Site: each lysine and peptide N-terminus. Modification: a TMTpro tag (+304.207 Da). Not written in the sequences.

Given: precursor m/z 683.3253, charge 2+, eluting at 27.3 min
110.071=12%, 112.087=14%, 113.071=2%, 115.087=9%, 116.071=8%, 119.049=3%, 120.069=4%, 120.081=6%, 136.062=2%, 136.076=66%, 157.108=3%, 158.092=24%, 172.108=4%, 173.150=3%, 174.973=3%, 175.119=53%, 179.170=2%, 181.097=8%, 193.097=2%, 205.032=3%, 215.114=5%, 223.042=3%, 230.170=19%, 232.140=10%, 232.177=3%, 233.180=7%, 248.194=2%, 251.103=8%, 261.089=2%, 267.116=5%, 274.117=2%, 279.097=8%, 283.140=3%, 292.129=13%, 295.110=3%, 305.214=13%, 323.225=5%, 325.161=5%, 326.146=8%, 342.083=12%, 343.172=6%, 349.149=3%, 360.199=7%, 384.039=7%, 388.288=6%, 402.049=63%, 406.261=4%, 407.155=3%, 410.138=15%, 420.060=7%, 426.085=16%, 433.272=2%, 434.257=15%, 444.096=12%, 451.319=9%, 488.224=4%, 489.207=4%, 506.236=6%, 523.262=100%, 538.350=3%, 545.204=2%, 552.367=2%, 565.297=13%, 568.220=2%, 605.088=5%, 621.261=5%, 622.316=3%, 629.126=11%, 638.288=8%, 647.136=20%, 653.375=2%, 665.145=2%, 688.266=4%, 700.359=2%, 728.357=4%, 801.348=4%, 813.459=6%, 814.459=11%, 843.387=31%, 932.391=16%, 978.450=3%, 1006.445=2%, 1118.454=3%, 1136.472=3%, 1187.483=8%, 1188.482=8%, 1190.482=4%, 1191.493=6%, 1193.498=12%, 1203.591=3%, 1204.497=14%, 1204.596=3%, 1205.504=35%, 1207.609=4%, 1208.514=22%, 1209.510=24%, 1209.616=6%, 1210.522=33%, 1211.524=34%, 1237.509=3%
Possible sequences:
* EMYDYQGR: 0.99
Elemental formula: C53[13C]7H89N13[15N]2O19S | Calculated monoisotopic mass: 1364.6355 Da | Intensity explained: 42% | Bonds covered: 7 of 7 | Source protein: Pre-mRNA-processing factor 17 (CDC40, O60508) | Observed mass: 1364.636 Da | Order taken from the database: none
Interpreted peaks:
ion	m/z
y1	175.119
y2	232.140
y3	360.199
y4	523.262
y5	638.288
y6	801.348
y7	932.391
b1	434.257
b2	565.297
b3	728.357
b4	843.387
b5	1006.445
y1-H2O	157.108
y1-NH3	158.092
y2-NH3	215.114
y3-NH3	343.172
y4-NH3	506.236
y5-NH3	621.261
a1	406.261
a3	700.359
a5	978.450
internal YQG	349.149
internal DYQ	407.155
internal MYD	410.138
Imm-R-NH3	112.087
Imm-Y	136.076
cleaved tag	305.214

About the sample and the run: The material is from Homo sapiens. Recorded for this sample: strain: LNCaP; material: nuclear lysate. The enzyme used for digestion was trypsin. Run on Orbitrap Exploris 480, fragmented with HCD.